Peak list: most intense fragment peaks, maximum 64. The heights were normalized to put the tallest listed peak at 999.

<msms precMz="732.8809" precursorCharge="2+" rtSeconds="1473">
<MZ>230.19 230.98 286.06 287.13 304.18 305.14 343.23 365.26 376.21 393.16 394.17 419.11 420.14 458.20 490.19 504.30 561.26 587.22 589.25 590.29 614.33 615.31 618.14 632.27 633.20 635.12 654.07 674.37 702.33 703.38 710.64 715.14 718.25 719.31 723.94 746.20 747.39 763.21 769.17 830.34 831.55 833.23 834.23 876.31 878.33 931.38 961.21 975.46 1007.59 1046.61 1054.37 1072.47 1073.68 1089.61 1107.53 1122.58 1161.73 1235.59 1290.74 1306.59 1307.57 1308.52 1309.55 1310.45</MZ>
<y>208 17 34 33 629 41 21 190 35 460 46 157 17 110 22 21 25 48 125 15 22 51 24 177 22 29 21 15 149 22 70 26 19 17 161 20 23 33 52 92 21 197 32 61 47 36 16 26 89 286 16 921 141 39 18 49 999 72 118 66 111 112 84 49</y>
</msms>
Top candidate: [TMT6plex]-YPVIQTDDER [almost certain]
Formula: C61[13C]4H102N15[15N]O22
Calculated mass: 1463.7459 Da
Bond coverage: 9 of 9
From protein: MARVEL domain-containing protein 2 (MARVELD2, Q8N4S9)
Protein positions: 446-455
Measured neutral mass: 1463.747 Da
Order not shown by the fragments: none
Fragment assignments: y2-H2O (286.06); y2 (304.18); a1 (365.26); b1 (393.16); b1+i (394.17); y3 (419.11); y3+i (420.14); b2 (490.19); a3 (561.26); b3 (589.25); b3+i (590.29); y5-NH3 (618.14); y5 (635.12); a4 (674.37); b4 (702.33); b4+i (703.38); prec-H2O²⁺ (723.94); y6-NH3 (746.20); y6 (763.21); b5 (830.34); y7 (876.31); b6 (931.38); y8 (975.46); b7 (1046.61); y9 (1072.47); b8 (1161.73); b9 (1290.74)

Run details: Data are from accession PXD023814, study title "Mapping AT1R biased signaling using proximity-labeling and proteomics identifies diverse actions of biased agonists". The biological source of the sample is Homo sapiens. Digestion protease: trypsin. Fragmented by CID. MS2 resolution: low (0.5 m/z tolerance).